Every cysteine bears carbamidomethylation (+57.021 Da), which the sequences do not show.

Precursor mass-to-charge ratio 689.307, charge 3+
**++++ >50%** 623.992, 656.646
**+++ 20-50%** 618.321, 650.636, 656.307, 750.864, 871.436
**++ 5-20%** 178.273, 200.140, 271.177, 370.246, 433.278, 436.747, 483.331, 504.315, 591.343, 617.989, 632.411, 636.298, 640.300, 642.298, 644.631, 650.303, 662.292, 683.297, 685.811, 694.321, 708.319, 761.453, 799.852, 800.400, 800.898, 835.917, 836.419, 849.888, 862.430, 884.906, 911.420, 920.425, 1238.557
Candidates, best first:
* KAAVLS(ph)DS(ph)EDEEKASAKK - 0.99
Modifications: phosphorylation on S6 and phosphorylation on S8; Chemical formula: C79H138N22O38P2; Calculated mass: 2064.9018 Da; Share of listed intensity explained: 34%; Measured neutral mass: 2064.899 Da; Residues whose order the peaks leave open: K1-A2, S6-E11, S15-K18
Annotation:
mz,ion
200.140,b2
271.177,b3
370.246,b4
433.278,y4
436.747,y8-H2O++
483.331,b5
504.315,y5
632.411,y6
656.646,parent-H3PO4+++
761.453,y7
799.852,y14-H3PO4++
884.906,y16-H3PO4++
911.420,b17-H3PO4++
920.425,y17-H3PO4++

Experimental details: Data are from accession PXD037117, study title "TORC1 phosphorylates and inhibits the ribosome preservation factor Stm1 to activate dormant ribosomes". Species listed for the study: Saccharomyces cerevisiae and Homo sapiens. The sample: extract: phosphopeptides (Fe(III)-IMAC enrichment). Spectra from Orbitrap Fusion Lumos.